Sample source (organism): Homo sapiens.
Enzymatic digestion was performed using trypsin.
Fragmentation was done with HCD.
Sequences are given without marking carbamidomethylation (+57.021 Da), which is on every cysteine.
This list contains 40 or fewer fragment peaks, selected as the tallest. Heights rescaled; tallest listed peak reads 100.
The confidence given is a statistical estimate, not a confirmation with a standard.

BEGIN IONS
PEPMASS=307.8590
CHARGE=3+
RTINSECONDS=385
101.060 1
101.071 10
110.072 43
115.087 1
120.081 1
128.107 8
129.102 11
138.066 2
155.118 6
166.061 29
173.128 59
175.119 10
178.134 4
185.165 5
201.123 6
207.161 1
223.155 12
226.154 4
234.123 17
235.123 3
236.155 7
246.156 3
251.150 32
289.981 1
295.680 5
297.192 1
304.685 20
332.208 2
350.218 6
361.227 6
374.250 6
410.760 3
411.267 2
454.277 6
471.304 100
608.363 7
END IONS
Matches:
#1 TVIHPKAR: very high
Modified residues: none
Explained intensity: 75%
Bonds covered: 7 of 7
Stretches of unproven order: none
Explained peaks: 471.304 y4; 173.128 a2; 110.072 imm. H; 251.150 IH internal; 304.685 y5(2+); 223.155 IH-CO internal; 175.119 y1; 236.155 y4(2+); 608.363 y5; 350.218 VIH internal; 454.277 y4-NH3; 361.227 y6(2+); 201.123 b2; 374.250 y3; 226.154 PK internal; 246.156 y2; 410.760 y7(2+); 297.192 PKA internal